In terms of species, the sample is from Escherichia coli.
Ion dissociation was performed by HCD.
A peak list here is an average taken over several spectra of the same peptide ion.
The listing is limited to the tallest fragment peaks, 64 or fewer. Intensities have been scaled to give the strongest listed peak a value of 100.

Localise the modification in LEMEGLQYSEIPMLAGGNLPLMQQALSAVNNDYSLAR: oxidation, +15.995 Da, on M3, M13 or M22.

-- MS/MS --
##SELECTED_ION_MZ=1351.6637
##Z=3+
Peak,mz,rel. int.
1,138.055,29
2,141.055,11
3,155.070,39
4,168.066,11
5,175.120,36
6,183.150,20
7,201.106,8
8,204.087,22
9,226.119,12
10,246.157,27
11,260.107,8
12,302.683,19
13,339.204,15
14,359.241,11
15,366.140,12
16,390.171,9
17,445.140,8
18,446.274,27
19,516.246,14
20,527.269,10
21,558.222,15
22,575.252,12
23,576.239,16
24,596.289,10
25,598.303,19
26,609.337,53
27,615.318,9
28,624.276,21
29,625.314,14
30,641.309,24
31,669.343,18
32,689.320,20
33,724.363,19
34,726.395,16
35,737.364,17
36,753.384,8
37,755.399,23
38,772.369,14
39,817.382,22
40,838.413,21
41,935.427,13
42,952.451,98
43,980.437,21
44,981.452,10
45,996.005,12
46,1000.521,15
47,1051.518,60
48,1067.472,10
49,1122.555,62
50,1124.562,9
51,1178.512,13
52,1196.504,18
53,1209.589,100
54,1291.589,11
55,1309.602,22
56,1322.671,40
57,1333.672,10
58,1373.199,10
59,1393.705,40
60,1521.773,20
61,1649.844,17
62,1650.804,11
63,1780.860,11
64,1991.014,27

Assigned site M3: LEM(ox)EGLQYSEIPMLAGGNLPLMQQALSAVNNDYSLAR. There is a fit between b7 at 817.382, b8 at 980.437 and b11 at 1309.602 and M3, and none between b7 at 817.382, b8 at 980.437 and b11 at 1309.602 and M13. On the basis of b7 at 817.382, b11 at 1309.602 and y18 at 1991.014, the site that fits is M3, not M22.

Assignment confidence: secure
Ion assignments:
  175.12 y1
  246.16 y2
  359.24 y3
  446.27 y4
  609.34 y5
  724.36 y6
  838.41 y7
  952.45 y8
  1051.52 y9
  1122.56 y10
  1209.59 y11
  1322.67 y12
  1393.71 y13
  1521.77 y14
  1649.84 y15
  1780.86 y16
  1991.01 y18
  996.01 y18++
  390.17 b3
  576.24 b5
  689.32 b6
  817.38 b7
  980.44 b8
  1067.47 b9
  1196.50 b10
  1309.60 b11
  935.43 y8-NH3
  596.29 y11-H2O++
  558.22 b5-H2O
  625.31 b6-CH4SO
  753.38 b7-CH4SO
  1178.51 b10-H2O
  1291.59 b11-H2O
  260.11 int. MQ
  527.27 int. PMLAGG
  598.30 int. PLMQQ
  669.34 int. PLMQQA
  981.45 b8 iso1